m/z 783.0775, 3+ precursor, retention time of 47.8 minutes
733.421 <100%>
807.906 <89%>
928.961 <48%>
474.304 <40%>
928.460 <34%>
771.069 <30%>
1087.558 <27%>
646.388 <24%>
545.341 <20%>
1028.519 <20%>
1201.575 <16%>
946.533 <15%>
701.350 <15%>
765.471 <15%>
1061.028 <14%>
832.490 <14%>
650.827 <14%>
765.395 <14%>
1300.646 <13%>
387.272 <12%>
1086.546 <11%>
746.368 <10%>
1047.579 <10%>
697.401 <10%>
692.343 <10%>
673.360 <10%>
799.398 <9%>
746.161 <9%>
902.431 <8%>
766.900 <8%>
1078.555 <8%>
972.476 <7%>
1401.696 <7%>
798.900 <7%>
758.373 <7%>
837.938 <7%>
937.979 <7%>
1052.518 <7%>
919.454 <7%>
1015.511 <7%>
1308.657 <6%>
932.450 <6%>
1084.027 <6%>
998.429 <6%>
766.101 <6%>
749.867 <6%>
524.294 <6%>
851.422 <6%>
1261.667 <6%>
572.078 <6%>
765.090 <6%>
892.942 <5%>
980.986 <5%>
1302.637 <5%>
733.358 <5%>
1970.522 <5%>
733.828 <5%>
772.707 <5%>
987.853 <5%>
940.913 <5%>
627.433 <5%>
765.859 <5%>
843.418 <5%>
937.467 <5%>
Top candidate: IIDMTVNDLADVTNVSTASIVR, probability 99%
Modified residues: none; Monoisotopic mass: 2346.2101 Da; Error: +0.3 ppm; Explained intensity: 40%; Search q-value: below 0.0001; Precursor neutral mass: 2346.211 Da; Residues the ladder does not order: D3-V6, N7-D8, I20-R22
Ions assigned:
733.421 <100%> y7
807.906 <89%> unassigned
928.961 <48%> unassigned
474.304 <40%> y4
928.460 <34%> unassigned
771.069 <30%> unassigned
1087.558 <27%> unassigned
646.388 <24%> y6
545.341 <20%> y5
1028.519 <20%> unassigned
1201.575 <16%> b11
946.533 <15%> y9
701.350 <15%> unassigned
765.471 <15%> unassigned
1061.028 <14%> y20²⁺
832.490 <14%> y8
650.827 <14%> unassigned
765.395 <14%> unassigned
1300.646 <13%> b12
387.272 <12%> y3
1086.546 <11%> b10
746.368 <10%> unassigned
1047.579 <10%> y10
697.401 <10%> unassigned
692.343 <10%> unassigned
673.360 <10%> b6
799.398 <9%> unassigned
746.161 <9%> unassigned
902.431 <8%> b8
766.900 <8%> unassigned
1078.555 <8%> unassigned
972.476 <7%> unassigned
1401.696 <7%> b13
798.900 <7%> unassigned
758.373 <7%> unassigned
837.938 <7%> y16²⁺
937.979 <7%> unassigned
1052.518 <7%> y20-NH3²⁺
919.454 <7%> unassigned
1015.511 <7%> b9
1308.657 <6%> unassigned
932.450 <6%> unassigned
1084.027 <6%> unassigned
998.429 <6%> unassigned
766.101 <6%> unassigned
749.867 <6%> unassigned
524.294 <6%> y10²⁺
851.422 <6%> unassigned
1261.667 <6%> y12
572.078 <6%> unassigned
765.090 <6%> unassigned
892.942 <5%> unassigned
980.986 <5%> unassigned
1302.637 <5%> unassigned
733.358 <5%> unassigned
1970.522 <5%> unassigned
733.828 <5%> unassigned
772.707 <5%> unassigned
987.853 <5%> unassigned
940.913 <5%> unassigned
627.433 <5%> unassigned
765.859 <5%> unassigned
843.418 <5%> unassigned
937.467 <5%> unassigned

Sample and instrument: The analysed material came from Staphylococcus aureus. Sample details: strain: USA300 JE2; material: cells; medium: tryptic soy agar with 100 mM MgCl2; time: 24 h growth; extract: streptavidin enrichment of probe-labelled proteins. The proteins were cleaved with trypsin. Acquisition details: instrument LTQ Orbitrap, fragmentation CID.